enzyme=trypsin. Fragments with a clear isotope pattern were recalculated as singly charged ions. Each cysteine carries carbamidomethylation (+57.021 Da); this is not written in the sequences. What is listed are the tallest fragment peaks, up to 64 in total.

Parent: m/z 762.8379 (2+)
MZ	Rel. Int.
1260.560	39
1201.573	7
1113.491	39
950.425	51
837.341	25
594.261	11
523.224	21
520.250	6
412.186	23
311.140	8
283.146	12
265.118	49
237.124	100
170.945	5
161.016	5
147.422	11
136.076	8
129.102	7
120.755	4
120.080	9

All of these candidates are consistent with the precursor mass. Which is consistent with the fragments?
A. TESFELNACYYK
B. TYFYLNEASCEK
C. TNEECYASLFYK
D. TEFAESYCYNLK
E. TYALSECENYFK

B; TYFYLNEASCEK.

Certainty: 99%
Peak assignments:
ion	m/z
imm F	120.080
y1-H2O	129.102
imm Y	136.076
a2	237.124
b2	265.118
internal YF-CO	283.146
internal YF	311.140
b3	412.186
y4	523.224
y5	594.261
y7	837.341
y8	950.425
y9	1113.491
y10	1260.560